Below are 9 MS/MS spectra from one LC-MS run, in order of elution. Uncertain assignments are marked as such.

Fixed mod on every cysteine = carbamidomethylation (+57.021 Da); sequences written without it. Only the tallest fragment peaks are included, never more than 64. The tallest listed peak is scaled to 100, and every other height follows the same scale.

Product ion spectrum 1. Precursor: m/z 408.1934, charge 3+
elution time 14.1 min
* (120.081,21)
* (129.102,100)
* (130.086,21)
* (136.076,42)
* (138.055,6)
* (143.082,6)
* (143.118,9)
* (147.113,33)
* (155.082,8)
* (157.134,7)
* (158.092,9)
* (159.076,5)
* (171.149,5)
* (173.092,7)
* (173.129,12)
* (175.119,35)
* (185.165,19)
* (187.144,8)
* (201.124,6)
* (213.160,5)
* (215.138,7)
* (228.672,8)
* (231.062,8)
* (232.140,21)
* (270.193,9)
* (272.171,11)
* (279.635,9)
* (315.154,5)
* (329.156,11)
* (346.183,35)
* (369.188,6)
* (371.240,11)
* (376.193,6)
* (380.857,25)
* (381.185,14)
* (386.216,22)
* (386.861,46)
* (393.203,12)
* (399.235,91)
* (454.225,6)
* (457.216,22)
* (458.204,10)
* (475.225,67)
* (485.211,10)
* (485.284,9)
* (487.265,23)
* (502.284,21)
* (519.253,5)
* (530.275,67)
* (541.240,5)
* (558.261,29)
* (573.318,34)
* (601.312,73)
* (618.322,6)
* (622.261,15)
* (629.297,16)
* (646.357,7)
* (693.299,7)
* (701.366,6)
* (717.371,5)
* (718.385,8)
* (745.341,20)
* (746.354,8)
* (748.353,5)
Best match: RLEMAM[Oxidation]ENGR [99%]
Bonds covered: 8 of 9
Fragment assignments: 175.12 [y1], 232.14 [y2], 346.18 [y3], 475.23 [y4], 622.26 [y5], 693.30 [y6], 270.19 [b2], 399.24 [b3], 530.28 [b4], 601.31 [b5], 748.35 [b6], 158.09 [y1-NH3], 329.16 [y3-NH3], 457.22 [y4-H2O], 458.20 [y4-NH3], 558.26 [y5-CH4SO], 629.30 [y6-CH4SO], 371.24 [a3], 502.28 [a4], 573.32 [a5], 386.86 [prec-CH4SO(3+)]

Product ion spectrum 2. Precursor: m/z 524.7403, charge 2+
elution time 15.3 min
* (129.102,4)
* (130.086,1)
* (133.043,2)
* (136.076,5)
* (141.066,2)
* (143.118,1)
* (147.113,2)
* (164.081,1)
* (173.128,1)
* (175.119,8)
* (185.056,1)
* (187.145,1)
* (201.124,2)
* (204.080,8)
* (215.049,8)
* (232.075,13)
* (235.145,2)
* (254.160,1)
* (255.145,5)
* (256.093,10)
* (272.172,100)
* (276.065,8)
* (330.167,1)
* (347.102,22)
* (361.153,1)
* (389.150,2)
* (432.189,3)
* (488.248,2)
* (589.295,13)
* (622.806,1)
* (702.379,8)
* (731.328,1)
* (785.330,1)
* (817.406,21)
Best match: ACDITTDPR [99%]
Bonds covered: 6 of 8
Fragment assignments: 175.12 [y1], 272.17 [y2], 488.25 [y4], 589.30 [y5], 702.38 [y6], 817.41 [y7], 232.08 [b2], 347.10 [b3], 254.16 [y2-H2O], 255.15 [y2-NH3], 204.08 [a2], 276.07 [internal CD], 330.17 [internal DIT], 389.15 [internal CDI], 133.04 [immonium C(cam)]

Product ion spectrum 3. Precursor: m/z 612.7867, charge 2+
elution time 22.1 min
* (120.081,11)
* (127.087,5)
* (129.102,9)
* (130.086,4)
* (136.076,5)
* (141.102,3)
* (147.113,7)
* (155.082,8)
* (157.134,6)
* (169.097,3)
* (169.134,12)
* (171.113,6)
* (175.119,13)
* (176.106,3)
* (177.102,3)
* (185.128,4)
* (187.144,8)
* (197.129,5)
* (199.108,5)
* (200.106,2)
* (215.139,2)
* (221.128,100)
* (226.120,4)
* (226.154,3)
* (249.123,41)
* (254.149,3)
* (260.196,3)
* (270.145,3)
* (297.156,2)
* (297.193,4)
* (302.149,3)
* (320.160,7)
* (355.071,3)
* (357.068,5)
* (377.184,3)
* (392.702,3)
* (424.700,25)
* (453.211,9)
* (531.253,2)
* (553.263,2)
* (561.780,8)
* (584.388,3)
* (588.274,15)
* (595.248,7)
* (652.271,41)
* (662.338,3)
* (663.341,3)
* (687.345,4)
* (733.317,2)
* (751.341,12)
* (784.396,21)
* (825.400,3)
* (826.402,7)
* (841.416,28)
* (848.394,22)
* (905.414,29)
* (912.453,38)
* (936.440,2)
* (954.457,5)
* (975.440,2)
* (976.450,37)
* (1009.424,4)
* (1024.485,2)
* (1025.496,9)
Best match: TFAGPVGSM[Oxidation]ADR [99%]
Bonds covered: 7 of 11
Fragment assignments: 175.12 [y1], 595.25 [y5], 652.27 [y6], 751.34 [y7], 848.39 [y8], 424.70 [y8(2+)], 905.41 [y9], 453.21 [y9(2+)], 976.45 [y10], 249.12 [b2], 320.16 [b3], 377.18 [b4], 531.25 [y5-CH4SO], 588.27 [y6-CH4SO], 687.35 [y7-CH4SO], 784.40 [y8-CH4SO], 392.70 [y8-CH4SO(2+)], 841.42 [y9-CH4SO], 912.45 [y10-CH4SO], 553.26 [y11-H2O(2+)], 302.15 [b3-H2O], 221.13 [a2], 127.09 [internal GP-CO], 155.08 [internal GP], 169.13 [internal PV-CO], 197.13 [internal PV], 226.12 [internal AGP], 254.15 [internal GPV], 120.08 [immonium F]

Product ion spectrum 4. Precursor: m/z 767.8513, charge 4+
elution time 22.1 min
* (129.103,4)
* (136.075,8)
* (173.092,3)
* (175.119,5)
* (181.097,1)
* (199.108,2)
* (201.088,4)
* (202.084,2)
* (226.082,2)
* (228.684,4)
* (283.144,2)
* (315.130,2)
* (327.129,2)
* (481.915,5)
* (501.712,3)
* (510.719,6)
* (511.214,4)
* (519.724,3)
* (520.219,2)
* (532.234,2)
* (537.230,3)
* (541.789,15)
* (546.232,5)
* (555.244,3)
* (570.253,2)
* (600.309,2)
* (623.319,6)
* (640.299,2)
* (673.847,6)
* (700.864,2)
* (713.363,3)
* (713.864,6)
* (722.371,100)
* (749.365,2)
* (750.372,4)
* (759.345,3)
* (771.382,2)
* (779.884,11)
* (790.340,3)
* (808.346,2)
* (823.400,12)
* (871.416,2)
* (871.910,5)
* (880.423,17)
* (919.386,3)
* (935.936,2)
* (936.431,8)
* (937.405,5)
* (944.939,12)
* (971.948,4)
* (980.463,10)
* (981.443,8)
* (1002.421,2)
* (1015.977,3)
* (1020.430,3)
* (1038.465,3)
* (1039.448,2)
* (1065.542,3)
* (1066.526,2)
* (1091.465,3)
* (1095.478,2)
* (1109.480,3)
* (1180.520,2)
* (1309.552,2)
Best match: ESQKDGYETAAENSDPTYPTQRPGAAER [99%]
Bonds covered: 13 of 27
Fragment assignments: 175.12 [y1], 600.31 [y6], 541.79 [y10(2+)], 623.32 [y11(2+)], 673.85 [y12(2+)], 722.37 [y13(2+)], 481.92 [y13(3+)], 779.88 [y14(2+)], 823.40 [y15(2+)], 880.42 [y16(2+)], 944.94 [y17(2+)], 980.46 [y18(2+)], 1015.98 [y19(2+)], 808.35 [b7], 519.72 [b9(2+)], 1109.48 [b10], 555.24 [b10(2+)], 1180.52 [b11], 1309.55 [b12], 1065.54 [y10-NH3], 713.36 [y13-H2O(2+)], 713.86 [y13-NH3(2+)], 771.38 [y14-NH3(2+)], 871.42 [y16-H2O(2+)], 871.91 [y16-NH3(2+)], 935.94 [y17-H2O(2+)], 936.43 [y17-NH3(2+)], 971.95 [y18-NH3(2+)], 327.13 [b3-H2O], 570.25 [b5-H2O], 790.34 [b7-H2O], 919.39 [b8-H2O], 1020.43 [b9-H2O], 510.72 [b9-H2O(2+)], 511.21 [b9-NH3(2+)], 1091.47 [b10-H2O], 546.23 [b10-H2O(2+)], 173.09 [internal TA], 181.10 [internal PT-H2O], 199.11 [internal PT], 201.09 [internal AE], 202.08 [internal NS], 315.13 [internal AEN], 136.08 [immonium Y]

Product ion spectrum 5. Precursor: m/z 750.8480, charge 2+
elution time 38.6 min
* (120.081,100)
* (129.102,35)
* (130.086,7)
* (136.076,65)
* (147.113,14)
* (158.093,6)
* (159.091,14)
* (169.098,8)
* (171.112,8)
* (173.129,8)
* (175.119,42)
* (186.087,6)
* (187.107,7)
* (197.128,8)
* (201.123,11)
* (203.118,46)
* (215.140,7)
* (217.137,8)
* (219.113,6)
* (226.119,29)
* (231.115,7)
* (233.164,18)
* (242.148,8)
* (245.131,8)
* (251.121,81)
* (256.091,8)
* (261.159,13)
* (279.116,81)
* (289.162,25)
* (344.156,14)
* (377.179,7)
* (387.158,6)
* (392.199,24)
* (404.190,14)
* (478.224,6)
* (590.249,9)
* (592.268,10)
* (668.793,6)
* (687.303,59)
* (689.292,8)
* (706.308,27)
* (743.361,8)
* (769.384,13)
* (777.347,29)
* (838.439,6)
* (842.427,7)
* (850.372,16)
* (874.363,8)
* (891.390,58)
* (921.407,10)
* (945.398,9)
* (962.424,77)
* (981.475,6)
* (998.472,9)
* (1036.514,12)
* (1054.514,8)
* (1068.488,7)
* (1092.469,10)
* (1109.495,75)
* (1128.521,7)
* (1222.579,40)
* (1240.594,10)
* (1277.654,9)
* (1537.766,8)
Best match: FMLFANANNTSDR [50%]; alternatively FMIFANANNTSDR [50%]
The sequence fits with Ile and with Leu.
Fragment assignments (best match): 175.12 [y1], 377.18 [y3], 478.22 [y4], 592.27 [y5], 706.31 [y6], 777.35 [y7], 891.39 [y8], 962.42 [y9], 1109.50 [y10], 1222.58 [y11], 279.12 [b2], 392.20 [b3], 158.09 [y1-NH3], 874.36 [y8-NH3], 945.40 [y9-NH3], 1092.47 [y10-NH3], 668.79 [y12-NH3(2+)], 251.12 [a2], 186.09 [internal AN], 217.14 [internal ML-CO], 219.11 [internal FA], 233.16 [internal LF-CO], 245.13 [internal ML], 261.16 [internal LF], 404.19 [internal FANA], 120.08 [immonium F]

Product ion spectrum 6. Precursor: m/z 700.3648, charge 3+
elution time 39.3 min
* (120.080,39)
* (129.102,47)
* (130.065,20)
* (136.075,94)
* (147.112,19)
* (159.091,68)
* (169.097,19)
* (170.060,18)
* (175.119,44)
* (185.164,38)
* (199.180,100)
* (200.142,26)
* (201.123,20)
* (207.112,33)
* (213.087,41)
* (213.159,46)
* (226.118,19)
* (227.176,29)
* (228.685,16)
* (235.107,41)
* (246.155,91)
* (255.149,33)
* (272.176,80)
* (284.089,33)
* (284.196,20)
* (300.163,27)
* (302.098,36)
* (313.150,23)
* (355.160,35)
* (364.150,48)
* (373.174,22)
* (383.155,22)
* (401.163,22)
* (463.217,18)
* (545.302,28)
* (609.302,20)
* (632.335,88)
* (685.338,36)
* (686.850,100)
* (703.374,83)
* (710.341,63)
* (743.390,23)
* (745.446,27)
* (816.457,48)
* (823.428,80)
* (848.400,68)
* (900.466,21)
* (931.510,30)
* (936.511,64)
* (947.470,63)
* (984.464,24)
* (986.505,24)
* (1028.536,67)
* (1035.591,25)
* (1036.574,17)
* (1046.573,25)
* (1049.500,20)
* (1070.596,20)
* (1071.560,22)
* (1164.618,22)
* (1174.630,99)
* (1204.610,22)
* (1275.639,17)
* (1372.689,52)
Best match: WLGELKETNPDLASAIDAR [99%]
Bonds covered: 8 of 18
Fragment assignments: 175.12 [y1], 246.16 [y2], 545.30 [y5], 632.34 [y6], 703.37 [y7], 816.46 [y8], 1028.54 [y10], 900.47 [y17(2+)], 1071.56 [b9], 272.18 [a2], 313.15 [internal TNP], 159.09 [immonium W]

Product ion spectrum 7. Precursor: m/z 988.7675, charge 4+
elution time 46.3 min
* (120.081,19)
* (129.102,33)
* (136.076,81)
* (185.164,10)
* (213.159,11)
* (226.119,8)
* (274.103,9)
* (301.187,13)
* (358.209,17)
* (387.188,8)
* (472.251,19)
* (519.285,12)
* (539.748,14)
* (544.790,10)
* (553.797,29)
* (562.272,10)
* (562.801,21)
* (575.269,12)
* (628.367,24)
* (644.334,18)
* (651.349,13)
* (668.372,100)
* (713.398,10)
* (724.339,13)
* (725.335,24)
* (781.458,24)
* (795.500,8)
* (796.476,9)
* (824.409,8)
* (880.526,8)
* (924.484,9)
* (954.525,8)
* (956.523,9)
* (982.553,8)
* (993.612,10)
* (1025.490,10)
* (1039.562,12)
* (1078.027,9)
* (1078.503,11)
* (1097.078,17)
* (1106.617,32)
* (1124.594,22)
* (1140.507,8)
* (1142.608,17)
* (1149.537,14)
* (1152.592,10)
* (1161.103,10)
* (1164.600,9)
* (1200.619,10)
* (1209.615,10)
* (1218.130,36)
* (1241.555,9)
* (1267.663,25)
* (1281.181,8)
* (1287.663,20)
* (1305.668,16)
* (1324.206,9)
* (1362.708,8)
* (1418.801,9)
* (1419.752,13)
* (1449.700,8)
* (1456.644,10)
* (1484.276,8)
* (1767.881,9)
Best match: GDTIKLPAGTTSYLVNQDDEEDLRLVDLVIPVNGPGK [99%]
Bonds covered: 18 of 36
Fragment assignments: 301.19 [y3], 358.21 [y4], 472.25 [y5], 668.37 [y7], 781.46 [y8], 880.53 [y9], 993.61 [y10], 1039.56 [y19(2+)], 1097.08 [y20(2+)], 1161.10 [y21(2+)], 1218.13 [y22(2+)], 1267.66 [y23(2+)], 1324.21 [y24(2+)], 274.10 [b3], 387.19 [b4], 628.37 [b6], 954.53 [b10], 1142.61 [b12], 1305.67 [b13], 129.10 [y1-H2O], 651.35 [y7-NH3], 1152.59 [y21-NH3(2+)], 1209.62 [y22-NH3(2+)], 519.29 [b11-H2O(2+)], 1124.59 [b12-H2O], 562.80 [b12-H2O(2+)], 1287.66 [b13-H2O], 644.33 [b13-H2O(2+)], 185.16 [internal LV-CO], 213.16 [internal LV], 226.12 [internal PAG], 136.08 [immonium Y]

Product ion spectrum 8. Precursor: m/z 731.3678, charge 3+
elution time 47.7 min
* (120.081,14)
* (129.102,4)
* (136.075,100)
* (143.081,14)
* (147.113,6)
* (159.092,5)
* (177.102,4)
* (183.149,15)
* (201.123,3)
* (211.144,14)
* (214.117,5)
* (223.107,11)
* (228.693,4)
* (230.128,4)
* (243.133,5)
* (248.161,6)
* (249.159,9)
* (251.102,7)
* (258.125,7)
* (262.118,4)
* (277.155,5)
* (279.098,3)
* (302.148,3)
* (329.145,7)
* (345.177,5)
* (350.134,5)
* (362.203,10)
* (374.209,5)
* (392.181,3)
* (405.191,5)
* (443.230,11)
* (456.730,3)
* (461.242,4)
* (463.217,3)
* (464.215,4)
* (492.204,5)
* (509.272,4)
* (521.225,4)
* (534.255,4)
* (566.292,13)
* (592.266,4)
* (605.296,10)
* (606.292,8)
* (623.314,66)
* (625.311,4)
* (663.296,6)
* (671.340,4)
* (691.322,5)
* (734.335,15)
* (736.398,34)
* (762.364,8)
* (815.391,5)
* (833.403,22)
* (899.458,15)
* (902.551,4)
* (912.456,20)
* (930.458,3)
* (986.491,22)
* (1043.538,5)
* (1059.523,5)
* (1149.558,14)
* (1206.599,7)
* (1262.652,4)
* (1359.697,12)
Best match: AAADYLEVPLYSYLGGFNTK [99%]
Bonds covered: 18 of 19
Fragment assignments: 147.11 [y1], 248.16 [y2], 362.20 [y3], 509.27 [y4], 566.29 [y5], 623.31 [y6], 736.40 [y7], 899.46 [y8], 986.49 [y9], 1149.56 [y10], 1262.65 [y11], 1359.70 [y12], 143.08 [b2], 214.12 [b3], 329.15 [b4], 492.20 [b5], 605.30 [b6], 734.34 [b7], 833.40 [b8], 930.46 [b9], 1043.54 [b10], 1206.60 [b11], 129.10 [y1-H2O], 345.18 [y3-NH3], 606.29 [y6-NH3], 671.34 [y12-H2O(2+)], 815.39 [b8-H2O], 464.22 [a5], 183.15 [internal PL-CO], 211.14 [internal PL], 223.11 [internal YS-CO], 243.13 [internal LE], 249.16 [internal YL-CO], 251.10 [internal YS], 262.12 [internal FN], 277.16 [internal YL], 279.10 [internal DY], 350.13 [internal ADY], 374.21 [internal PLY], 392.18 [internal DYL], 461.24 [internal PLYS], 463.22 [internal ADYL], 521.23 [internal DYLE], 120.08 [immonium F], 136.08 [immonium Y]

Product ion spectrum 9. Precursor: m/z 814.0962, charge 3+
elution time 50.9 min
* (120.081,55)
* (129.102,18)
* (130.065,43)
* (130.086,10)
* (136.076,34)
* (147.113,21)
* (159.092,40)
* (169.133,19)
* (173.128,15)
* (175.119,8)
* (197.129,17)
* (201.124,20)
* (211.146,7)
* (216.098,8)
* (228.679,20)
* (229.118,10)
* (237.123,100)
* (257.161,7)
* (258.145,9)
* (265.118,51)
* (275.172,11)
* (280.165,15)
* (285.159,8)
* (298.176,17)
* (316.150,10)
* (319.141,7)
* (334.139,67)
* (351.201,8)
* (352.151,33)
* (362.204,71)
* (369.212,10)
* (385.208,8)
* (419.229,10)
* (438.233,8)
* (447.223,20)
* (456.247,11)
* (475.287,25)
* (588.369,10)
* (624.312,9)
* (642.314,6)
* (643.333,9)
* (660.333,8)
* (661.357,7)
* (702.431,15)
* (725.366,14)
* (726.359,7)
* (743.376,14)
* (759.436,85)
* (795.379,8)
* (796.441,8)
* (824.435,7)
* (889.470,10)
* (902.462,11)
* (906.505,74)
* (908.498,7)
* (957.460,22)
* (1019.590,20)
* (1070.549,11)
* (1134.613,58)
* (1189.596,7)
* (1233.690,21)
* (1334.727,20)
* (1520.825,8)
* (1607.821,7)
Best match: TYSLPVTASWTVDLFGNLLSQK [99%]
Bonds covered: 15 of 21
Fragment assignments: 147.11 [y1], 275.17 [y2], 362.20 [y3], 475.29 [y4], 588.37 [y5], 759.44 [y7], 906.51 [y8], 1019.59 [y9], 1134.61 [y10], 1233.69 [y11], 1334.73 [y12], 1520.83 [y13], 265.12 [b2], 352.15 [b3], 661.36 [b6], 129.10 [y1-H2O], 130.09 [y1-NH3], 257.16 [y2-H2O], 258.15 [y2-NH3], 889.47 [y8-NH3], 334.14 [b3-H2O], 447.22 [b4-H2O], 902.46 [b9-H2O], 1189.60 [b11-H2O], 237.12 [a2], 169.13 [internal PV-CO], 173.13 [internal SL-CO], 197.13 [internal PV], 201.12 [internal SL], 211.15 [internal LP], 216.10 [internal SQ], 229.12 [internal DL], 280.17 [internal SLP-H2O], 298.18 [internal SLP], 316.15 [internal TVD], 319.14 [internal FGN], 369.21 [internal PVTA], 456.25 [internal PVTAS], 120.08 [immonium F], 136.08 [immonium Y], 159.09 [immonium W]

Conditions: Enzyme used for proteolysis: trypsin. Tandem mass spectra were obtained on Q Exactive HF by means of HCD fragmentation.